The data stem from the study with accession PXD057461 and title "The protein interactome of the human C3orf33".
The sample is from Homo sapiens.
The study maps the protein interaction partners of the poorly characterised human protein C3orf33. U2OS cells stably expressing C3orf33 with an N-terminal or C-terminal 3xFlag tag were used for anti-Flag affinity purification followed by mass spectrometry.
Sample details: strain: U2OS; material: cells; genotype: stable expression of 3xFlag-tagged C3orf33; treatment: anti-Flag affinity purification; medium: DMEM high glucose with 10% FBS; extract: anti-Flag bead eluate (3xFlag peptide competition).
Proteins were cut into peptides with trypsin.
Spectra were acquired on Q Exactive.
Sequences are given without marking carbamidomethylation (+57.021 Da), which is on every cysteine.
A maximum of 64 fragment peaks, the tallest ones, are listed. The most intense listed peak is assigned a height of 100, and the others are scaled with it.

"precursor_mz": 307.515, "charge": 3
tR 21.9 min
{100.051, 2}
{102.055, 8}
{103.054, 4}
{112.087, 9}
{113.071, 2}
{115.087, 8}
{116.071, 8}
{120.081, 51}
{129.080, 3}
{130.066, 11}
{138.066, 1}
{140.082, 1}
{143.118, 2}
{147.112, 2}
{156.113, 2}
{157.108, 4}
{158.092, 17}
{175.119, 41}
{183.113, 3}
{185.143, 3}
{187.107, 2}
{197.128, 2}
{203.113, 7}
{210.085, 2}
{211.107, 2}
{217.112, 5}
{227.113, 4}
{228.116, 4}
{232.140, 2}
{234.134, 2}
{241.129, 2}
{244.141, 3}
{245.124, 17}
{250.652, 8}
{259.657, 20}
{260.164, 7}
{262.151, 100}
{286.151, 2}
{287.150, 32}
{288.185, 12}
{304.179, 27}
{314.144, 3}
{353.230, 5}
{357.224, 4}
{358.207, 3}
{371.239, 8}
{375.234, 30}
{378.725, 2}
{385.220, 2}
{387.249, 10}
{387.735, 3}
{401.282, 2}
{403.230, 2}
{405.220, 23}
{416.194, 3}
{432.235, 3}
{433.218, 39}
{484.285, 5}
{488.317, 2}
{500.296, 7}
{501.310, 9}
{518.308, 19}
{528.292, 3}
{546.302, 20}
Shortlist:
1) FRELISR | 80%
Neutral mass: 919.523 Da
Peak assignments:
{100.051, 2} ?
{102.055, 8} imm. E
{103.054, 4} ?
{112.087, 9} imm. R-NH3
{113.071, 2} ?
{115.087, 8} ?
{116.071, 8} ?
{120.081, 51} imm. F
{129.080, 3} ?
{130.066, 11} ?
{138.066, 1} ?
{140.082, 1} ?
{143.118, 2} ?
{147.112, 2} ?
{156.113, 2} ?
{157.108, 4} y1-H2O
{158.092, 17} y1-NH3
{175.119, 41} y1
{183.113, 3} ?
{185.143, 3} ?
{187.107, 2} ?
{197.128, 2} ?
{203.113, 7} ?
{210.085, 2} ?
{211.107, 2} ?
{217.112, 5} b3^2+
{227.113, 4} ?
{228.116, 4} ?
{232.140, 2} ?
{234.134, 2} ?
{241.129, 2} ?
{244.141, 3} y2-H2O
{245.124, 17} y2-NH3
{250.652, 8} ?
{259.657, 20} ?
{260.164, 7} ?
{262.151, 100} y2
{286.151, 2} int. RE
{287.150, 32} b2-NH3
{288.185, 12} ?
{304.179, 27} b2
{314.144, 3} ?
{353.230, 5} ?
{357.224, 4} y3-H2O
{358.207, 3} y3-NH3
{371.239, 8} ?
{375.234, 30} y3
{378.725, 2} y6-NH3^2+
{385.220, 2} ?
{387.249, 10} ?
{387.735, 3} ?
{401.282, 2} ?
{403.230, 2} ?
{405.220, 23} a3
{416.194, 3} b3-NH3
{432.235, 3} ?
{433.218, 39} b3
{484.285, 5} ?
{488.317, 2} y4
{500.296, 7} ?
{501.310, 9} ?
{518.308, 19} a4
{528.292, 3} b4-H2O
{546.302, 20} b4